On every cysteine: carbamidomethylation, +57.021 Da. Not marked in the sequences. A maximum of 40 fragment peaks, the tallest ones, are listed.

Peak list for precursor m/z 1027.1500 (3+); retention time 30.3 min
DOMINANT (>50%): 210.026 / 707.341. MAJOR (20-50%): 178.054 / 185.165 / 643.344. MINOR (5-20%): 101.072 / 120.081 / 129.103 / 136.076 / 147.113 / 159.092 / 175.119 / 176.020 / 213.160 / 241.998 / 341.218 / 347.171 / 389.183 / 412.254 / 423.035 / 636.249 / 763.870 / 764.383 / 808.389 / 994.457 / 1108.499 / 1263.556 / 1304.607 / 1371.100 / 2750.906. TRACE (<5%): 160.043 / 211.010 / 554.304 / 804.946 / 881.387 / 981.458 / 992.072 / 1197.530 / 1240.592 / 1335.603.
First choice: LVQAFQYVDEHGEVCPVNWTPGSATM[Oxidation]K (prob. 0.85)
Chemical formula: C136H203N35O43S2
Monoisotopic mass: 3078.4215 Da
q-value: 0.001
Organism: Acanthamoeba castellanii
Peak identities: y1+ = 147.113; y7+ = 707.341; y8+ = 808.389; y9+ = 994.457; y10+ = 1108.499; b2+ = 213.160; b3+ = 341.218; b4+ = 412.254; y1-H2O+ = 129.103; y7-CH4SO+ = 643.344; a2+ = 185.165; internal QAF = 347.171; imm Q = 101.072; imm F = 120.081; imm Y = 136.076; imm W = 159.092

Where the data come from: Taxonomy: Acanthamoeba castellanii str. Neff. Sample conditions: strain: Neff; material: purified mature cyst walls. Digestion was done with trypsin.